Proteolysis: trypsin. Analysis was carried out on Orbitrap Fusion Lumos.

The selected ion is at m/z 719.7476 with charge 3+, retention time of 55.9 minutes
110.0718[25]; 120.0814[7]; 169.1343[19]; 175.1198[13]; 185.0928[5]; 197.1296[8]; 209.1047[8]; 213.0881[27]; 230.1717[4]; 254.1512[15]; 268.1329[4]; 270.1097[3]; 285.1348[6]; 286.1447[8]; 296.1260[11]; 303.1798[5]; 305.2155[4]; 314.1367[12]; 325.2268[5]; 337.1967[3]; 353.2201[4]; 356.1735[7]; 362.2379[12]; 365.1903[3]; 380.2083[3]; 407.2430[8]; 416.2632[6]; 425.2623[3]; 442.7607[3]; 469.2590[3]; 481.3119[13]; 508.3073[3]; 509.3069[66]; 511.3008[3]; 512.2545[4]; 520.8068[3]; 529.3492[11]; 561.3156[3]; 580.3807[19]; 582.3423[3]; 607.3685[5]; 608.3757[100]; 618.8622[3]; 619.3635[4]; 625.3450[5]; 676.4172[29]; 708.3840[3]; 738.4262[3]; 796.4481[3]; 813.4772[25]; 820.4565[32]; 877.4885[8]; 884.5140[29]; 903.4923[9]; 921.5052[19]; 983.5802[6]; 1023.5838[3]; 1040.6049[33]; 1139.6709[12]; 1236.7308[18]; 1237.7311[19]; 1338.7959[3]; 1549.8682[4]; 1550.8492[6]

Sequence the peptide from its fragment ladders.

For the precursor at m/z 719.7476 in charge state 3+, the neutral mass is 2156.221 Da.

y fragments, read from the C-terminus, starting with one water and one proton (19.018):
y1 175.1198: +156.1020 = R
y2 303.1798: +128.0600 = Q
y3 416.2632: +113.0834 = L/I
y4 529.3492: +113.0860 = L/I
y5 676.4172: +147.0680 = F
y6 813.4772: +137.0600 = H
y7 884.5140: +71.0368 = A
y8 983.5802: +99.0662 = V
y9 1040.6049: +57.0247 = G
y10 1139.6709: +99.0660 = V
y11 1236.7308: +97.0599 = P
y(n) 1549.8682: +313.1374 = a gap (residues unknown)
What remains between the final y ion and the whole peptide (MH+)? 607.36 = a gap consistent with F + R, or M(+15.99) + R, after taking off the terminal +304.21

b ladder, starting at 1.007 for a proton, read from the N-terminus:
b1 362.2379: +361.2306 = G with the terminal +304.21
b2 509.3069: +147.0690 = F
b3 608.3757: +99.0688 = V
b5 820.4565: +212.0808 = a gap consistent with D + P
b6 921.5052: +101.0487 = T

Putting the steps together: (tmtpro)-GFV<212.0808>TPVGVAHFLLQR. This is not a full sequence. Leu and Ile weigh the same, so both are written L.

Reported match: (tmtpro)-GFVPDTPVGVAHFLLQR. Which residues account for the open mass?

Gap 212.0808 -> PD (212.080)
Peptide mass: 2156.207 Da (calculated).

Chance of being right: 99%
Assigned peaks: 110.0718 = imm. H | 120.0814 = imm. F | 169.1343 = int VP-CO | 175.1198 = y1 | 185.0928 = int PD-CO | 197.1296 = int VP | 209.1047 = int AH | 213.0881 = int PD | 254.1512 = int PVG | 285.1348 = int HF | 296.1260 = int PDT-H2O | 303.1798 = y2 | 305.2155 = tag ion | 314.1367 = int PDT | 353.2201 = int PVGV | 356.1735 = int AHF | 362.2379 = b1 | 407.2430 = y6(2+) | 416.2632 = y3 | 442.7607 = y7(2+) | 469.2590 = int AHFL | 481.3119 = a2 | 509.3069 = b2 | 520.8068 = y9(2+) | 529.3492 = y4 | 561.3156 = int PVGVAH | 580.3807 = a3 | 608.3757 = b3 | 618.8622 = y11(2+) | 619.3635 = y11(2+) 13C | 676.4172 = y5 | 796.4481 = y6-NH3 | 813.4772 = y6 | 820.4565 = b5 | 884.5140 = y7 | 903.4923 = b6-H2O | 921.5052 = b6 | 983.5802 = y8 | 1023.5838 = y9-NH3 | 1040.6049 = y9 | 1139.6709 = y10 | 1236.7308 = y11 | 1237.7311 = y11 13C | 1549.8682 = y14